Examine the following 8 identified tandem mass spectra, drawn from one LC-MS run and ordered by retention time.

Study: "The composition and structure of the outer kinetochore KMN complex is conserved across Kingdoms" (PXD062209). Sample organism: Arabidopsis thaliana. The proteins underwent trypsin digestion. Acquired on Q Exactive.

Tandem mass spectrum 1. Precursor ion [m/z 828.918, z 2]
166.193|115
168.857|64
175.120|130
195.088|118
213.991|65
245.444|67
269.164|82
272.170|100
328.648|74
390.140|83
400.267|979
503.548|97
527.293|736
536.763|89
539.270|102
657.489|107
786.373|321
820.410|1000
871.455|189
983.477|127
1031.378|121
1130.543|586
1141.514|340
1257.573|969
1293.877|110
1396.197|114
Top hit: RVVGDGSDVQEDKPR
Certainty: probable
Calculated mass: 1655.8227 Da | Residues the ladder does not order: R1-D5, G6-D8, V9-D12
What each peak is:
mz,ion
175.120,y1+
272.170,y2+
400.267,y3+
871.455,y7+
1130.543,y10+
527.293,b5+
786.373,b8+
1257.573,b12+
820.410,precursor-NH3++

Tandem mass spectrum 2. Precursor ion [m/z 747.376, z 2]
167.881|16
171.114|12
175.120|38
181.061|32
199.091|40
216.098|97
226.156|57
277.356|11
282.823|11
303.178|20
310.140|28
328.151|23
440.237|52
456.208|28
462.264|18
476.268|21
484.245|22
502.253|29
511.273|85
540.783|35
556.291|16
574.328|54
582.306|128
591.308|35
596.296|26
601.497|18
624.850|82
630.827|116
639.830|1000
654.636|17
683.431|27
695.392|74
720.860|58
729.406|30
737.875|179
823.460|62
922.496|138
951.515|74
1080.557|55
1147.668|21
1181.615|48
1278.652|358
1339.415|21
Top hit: SQPTEQQLAAHQR
Certainty: secure
Calculated mass: 1492.7383 Da | Residues the ladder does not order: S1-Q2
What each peak is:
mz,ion
175.120,y1+
303.178,y2+
440.237,y3+
511.273,y4+
582.306,y5+
695.392,y6+
823.460,y7+
951.515,y8+
476.268,y8++
1080.557,y9+
540.783,y9++
1181.615,y10+
591.308,y10++
1278.652,y11+
639.830,y11++
216.098,b2+
596.296,b11++
630.827,y11-H2O++
310.140,int PTE-H2O
328.151,int PTE
456.208,int QPTE

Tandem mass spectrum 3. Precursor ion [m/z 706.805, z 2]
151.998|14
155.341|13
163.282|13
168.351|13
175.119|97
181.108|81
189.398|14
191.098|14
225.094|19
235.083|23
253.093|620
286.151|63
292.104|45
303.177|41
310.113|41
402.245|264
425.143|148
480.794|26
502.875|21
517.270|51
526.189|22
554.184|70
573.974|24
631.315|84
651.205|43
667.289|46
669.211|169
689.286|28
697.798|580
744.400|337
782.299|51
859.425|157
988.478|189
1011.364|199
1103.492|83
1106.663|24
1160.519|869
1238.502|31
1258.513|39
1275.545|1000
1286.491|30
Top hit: HDGDEDLNDVQR
Certainty: secure
Calculated mass: 1411.5964 Da | Residues the ladder does not order: none
What each peak is:
mz,ion
175.119,y1+
303.177,y2+
402.245,y3+
517.270,y4+
631.315,y5+
744.400,y6+
859.425,y7+
988.478,y8+
1103.492,y9+
1160.519,y10+
1275.545,y11+
253.093,b2+
310.113,b3+
425.143,b4+
554.184,b5+
669.211,b6+
782.299,b7+
1011.364,b9+
1238.502,b11+
286.151,y2-NH3+
1258.513,y11-NH3+
235.083,b2-H2O+
292.104,b3-H2O+
651.205,b6-H2O+
225.094,a2+
526.189,a5+
697.798,precursor-H2O++

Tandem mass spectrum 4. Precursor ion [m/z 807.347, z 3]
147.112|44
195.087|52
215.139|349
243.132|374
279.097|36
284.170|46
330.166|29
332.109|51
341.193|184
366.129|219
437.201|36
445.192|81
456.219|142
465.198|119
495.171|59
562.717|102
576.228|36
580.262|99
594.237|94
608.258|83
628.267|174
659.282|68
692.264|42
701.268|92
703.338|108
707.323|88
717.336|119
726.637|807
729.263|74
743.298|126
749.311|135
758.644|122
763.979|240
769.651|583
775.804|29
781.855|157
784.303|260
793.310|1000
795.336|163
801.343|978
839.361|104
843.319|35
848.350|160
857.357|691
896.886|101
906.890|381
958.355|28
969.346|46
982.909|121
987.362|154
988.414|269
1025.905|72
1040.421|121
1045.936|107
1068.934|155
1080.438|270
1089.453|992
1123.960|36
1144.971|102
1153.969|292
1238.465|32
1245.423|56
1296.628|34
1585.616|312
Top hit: IESDYVKPSYGGHEDDGDDGHK
Certainty: secure
Calculated mass: 2419.0200 Da | Residues the ladder does not order: P8-S9, G17-D18
What each peak is:
mz,ion
147.112,y1+
284.170,y2+
341.193,y3+
456.219,y4+
628.267,y6+
743.298,y7+
987.362,y9+
562.717,y10++
1238.465,y12+
701.268,y13++
1585.616,y15+
793.310,y15++
857.357,y16++
906.890,y17++
988.414,y18++
1045.936,y19++
1089.453,y20++
726.637,y20+++
1153.969,y21++
769.651,y21+++
243.132,b2+
330.166,b3+
445.192,b4+
608.258,b5+
707.323,b6+
717.336,b13++
781.855,b14++
896.886,b16++
982.909,b18++
1040.421,b19++
1068.934,b20++
969.346,y9-H2O+
692.264,y13-H2O++
784.303,y15-H2O++
848.350,y16-H2O++
1080.438,y20-H2O++
1144.971,y21-H2O++
215.139,a2+
580.262,a5+
801.343,precursor-H2O+++
195.087,int GH
279.097,int DY
332.109,int ESD
366.129,int SDY
465.198,int SDYV
495.171,int ESDY

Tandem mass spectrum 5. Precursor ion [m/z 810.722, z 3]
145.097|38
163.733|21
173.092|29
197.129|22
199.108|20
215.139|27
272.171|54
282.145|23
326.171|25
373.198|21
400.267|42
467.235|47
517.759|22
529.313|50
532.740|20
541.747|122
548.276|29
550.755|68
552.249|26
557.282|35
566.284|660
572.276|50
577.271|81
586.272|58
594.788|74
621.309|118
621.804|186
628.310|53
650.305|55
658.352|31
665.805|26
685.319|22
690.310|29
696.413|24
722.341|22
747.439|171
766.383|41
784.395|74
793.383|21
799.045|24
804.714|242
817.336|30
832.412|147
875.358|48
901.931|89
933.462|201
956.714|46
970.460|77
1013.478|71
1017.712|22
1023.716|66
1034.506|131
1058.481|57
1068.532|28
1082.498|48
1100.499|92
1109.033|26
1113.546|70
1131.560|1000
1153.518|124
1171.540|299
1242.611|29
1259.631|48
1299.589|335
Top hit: LTEFHGVDNSAQPTTSSEEKPR
Certainty: secure
Calculated mass: 2429.1459 Da | Residues the ladder does not order: L1-T2, E3-F4, P21-R22
What each peak is:
mz,ion
272.171,y2+
400.267,y3+
529.313,y4+
658.352,y5+
373.198,y6++
832.412,y7+
933.462,y8+
467.235,y8++
1034.506,y9+
517.759,y9++
1131.560,y10+
566.284,y10++
1259.631,y11+
766.383,y14++
901.931,y17++
970.460,y18++
215.139,b2+
628.310,b5+
685.319,b6+
784.395,b7+
1013.478,b9+
1100.499,b10+
550.755,b10++
1171.540,b11+
586.272,b11++
1299.589,b12+
650.305,b12++
1113.546,y10-H2O+
557.282,y10-H2O++
1242.611,y11-NH3+
621.309,y11-H2O++
621.804,y11-NH3++
197.129,b2-H2O+
326.171,b3-H2O+
1082.498,b10-H2O+
541.747,b10-H2O++
1153.518,b11-H2O+
577.271,b11-H2O++
690.310,b13-NH3++
804.714,precursor-H2O+++
199.108,int PT

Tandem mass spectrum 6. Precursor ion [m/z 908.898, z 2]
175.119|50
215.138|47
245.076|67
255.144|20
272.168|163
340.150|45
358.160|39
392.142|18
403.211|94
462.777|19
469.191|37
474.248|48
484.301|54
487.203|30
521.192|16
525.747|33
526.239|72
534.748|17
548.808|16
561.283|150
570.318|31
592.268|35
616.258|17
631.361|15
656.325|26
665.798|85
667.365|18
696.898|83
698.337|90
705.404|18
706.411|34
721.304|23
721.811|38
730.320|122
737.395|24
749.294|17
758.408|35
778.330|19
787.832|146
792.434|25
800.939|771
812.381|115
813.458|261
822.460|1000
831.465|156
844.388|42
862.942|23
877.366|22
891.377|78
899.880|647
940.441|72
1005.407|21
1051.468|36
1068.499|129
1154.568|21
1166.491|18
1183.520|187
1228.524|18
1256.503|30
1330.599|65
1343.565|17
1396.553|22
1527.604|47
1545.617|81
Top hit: ELDEFDQQNHSAMPR
Certainty: secure
Calculated mass: 1815.7846 Da | Residues the ladder does not order: none
What each peak is:
mz,ion
175.119,y1+
272.168,y2+
403.211,y3+
474.248,y4+
561.283,y5+
698.337,y6+
812.381,y7+
940.441,y8+
1068.499,y9+
534.748,y9++
1183.520,y10+
592.268,y10++
1330.599,y11+
665.798,y11++
730.320,y12++
787.832,y13++
844.388,y14++
358.160,b3+
487.203,b4+
749.294,b6+
877.366,b7+
1005.407,b8+
1256.503,b10+
1343.565,b11+
1545.617,b13+
255.144,y2-NH3+
1051.468,y9-NH3+
525.747,y9-H2O++
526.239,y9-NH3++
1166.491,y10-NH3+
721.304,y12-H2O++
721.811,y12-NH3++
340.150,b3-H2O+
469.191,b4-H2O+
616.258,b5-H2O+
1396.553,b12-H2O+
1527.604,b13-H2O+
215.138,a2+
1228.524,a10+
899.880,precursor-H2O++
245.076,int DE
392.142,int DEF

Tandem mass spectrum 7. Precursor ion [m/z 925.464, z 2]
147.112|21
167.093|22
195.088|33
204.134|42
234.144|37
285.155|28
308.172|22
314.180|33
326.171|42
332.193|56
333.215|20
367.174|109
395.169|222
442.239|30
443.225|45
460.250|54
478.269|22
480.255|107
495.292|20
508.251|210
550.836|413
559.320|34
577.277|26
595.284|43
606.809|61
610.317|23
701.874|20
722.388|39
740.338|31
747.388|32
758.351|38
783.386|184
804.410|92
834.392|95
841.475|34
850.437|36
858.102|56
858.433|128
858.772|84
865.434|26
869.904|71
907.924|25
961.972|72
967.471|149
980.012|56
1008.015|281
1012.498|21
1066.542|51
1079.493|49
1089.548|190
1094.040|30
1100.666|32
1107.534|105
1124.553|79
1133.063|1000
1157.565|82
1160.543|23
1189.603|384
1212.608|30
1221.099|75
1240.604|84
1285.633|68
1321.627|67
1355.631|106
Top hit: LGNPLDSSVYGGEEVVSK
Certainty: secure
Calculated mass: 1848.9105 Da | Residues the ladder does not order: L1-N3, P4-L5, G12-V15
What each peak is:
mz,ion
147.112,y1+
234.144,y2+
333.215,y3+
747.388,y7+
804.410,y8+
967.471,y9+
1066.542,y10+
1240.604,y12+
1355.631,y13+
783.386,y15++
285.155,b3+
495.292,b5+
610.317,b6+
478.269,b5-NH3+
865.434,b9-H2O+

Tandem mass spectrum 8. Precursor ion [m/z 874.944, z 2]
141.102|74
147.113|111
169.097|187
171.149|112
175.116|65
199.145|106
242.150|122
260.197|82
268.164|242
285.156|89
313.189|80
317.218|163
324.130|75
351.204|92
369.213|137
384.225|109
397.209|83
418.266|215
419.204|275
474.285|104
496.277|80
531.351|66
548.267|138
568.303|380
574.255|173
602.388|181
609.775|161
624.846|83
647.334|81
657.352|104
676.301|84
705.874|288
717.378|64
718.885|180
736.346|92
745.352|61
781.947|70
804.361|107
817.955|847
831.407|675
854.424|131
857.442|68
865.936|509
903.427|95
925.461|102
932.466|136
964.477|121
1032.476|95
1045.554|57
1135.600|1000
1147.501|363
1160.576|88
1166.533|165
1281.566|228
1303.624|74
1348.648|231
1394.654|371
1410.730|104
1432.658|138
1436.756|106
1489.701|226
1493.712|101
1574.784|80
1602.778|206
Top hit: RFDGAEQVEDALTGLK
Certainty: secure
Calculated mass: 1747.8741 Da | Residues the ladder does not order: R1-D3, G4-E6
What each peak is:
mz,ion
147.113,y1+
260.197,y2+
317.218,y3+
418.266,y4+
531.351,y5+
602.388,y6+
419.204,b3+
676.301,b6+
804.361,b7+
903.427,b8+
1032.476,b9+
1147.501,b10+
574.255,b10++
609.775,b11++
1432.658,b13+
1489.701,b14+
745.352,b14++
1602.778,b15+
1574.784,y15-H2O+
736.346,b14-H2O++
865.936,precursor-H2O++